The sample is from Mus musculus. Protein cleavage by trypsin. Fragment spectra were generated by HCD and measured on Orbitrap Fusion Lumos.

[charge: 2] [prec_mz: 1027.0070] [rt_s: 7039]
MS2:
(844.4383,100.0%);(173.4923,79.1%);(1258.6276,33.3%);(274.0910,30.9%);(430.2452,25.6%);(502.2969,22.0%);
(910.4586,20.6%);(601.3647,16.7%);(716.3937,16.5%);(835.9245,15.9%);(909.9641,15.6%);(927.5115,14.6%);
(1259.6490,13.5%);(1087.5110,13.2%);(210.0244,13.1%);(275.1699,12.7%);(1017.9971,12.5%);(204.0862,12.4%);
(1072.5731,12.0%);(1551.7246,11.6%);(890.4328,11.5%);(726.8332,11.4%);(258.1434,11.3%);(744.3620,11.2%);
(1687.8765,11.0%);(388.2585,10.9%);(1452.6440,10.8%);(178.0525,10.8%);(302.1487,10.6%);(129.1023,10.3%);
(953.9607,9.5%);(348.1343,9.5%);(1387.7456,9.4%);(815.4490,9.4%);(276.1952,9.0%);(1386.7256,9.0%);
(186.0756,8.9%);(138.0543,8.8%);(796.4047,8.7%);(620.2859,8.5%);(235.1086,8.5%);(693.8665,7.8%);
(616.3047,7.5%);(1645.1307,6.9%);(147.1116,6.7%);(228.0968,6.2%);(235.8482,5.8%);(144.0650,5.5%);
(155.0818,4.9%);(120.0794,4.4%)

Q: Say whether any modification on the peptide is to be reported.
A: The answer is no.

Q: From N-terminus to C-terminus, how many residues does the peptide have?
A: Number of residues: 19.

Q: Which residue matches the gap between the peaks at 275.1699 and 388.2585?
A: Here the gap is 113.0886, a match for leucine or isoleucine (L/I) with its residue mass of 113.0841.

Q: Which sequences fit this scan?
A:
- FSMPGFKGEGAEVDVNLQK (0.99)

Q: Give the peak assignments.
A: 844.44 is y(16)(2+), 1258.63 is y(12), 430.25 is PGFK internal, 502.30 is y(4), 910.46 is y(17)(2+) iso1, 601.36 is y(5), 716.39 is y(6), 835.92 is y(16)-NH3(2+), 909.96 is y(17)(2+), 275.17 is y(2), 1018.00 is precursor-H2O(2+), 1072.57 is y(10), 1551.72 is b(15), 726.83 is b(14)(2+), 258.14 is y(2)-NH3, 1687.88 is y(16), 388.26 is y(3), 1452.64 is b(14), 302.15 is PGF internal, 129.10 is y(1)-H2O, 953.96 is b(18)(2+), 348.13 is b(3)-H2O, 815.45 is y(7), 1386.73 is y(13), 235.11 is b(2), 693.87 is y(13)(2+), 147.11 is y(1), 155.08 is PG internal, 120.08 is immonium F

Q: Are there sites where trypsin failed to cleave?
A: Cleavage did not occur after K7; the total is 1.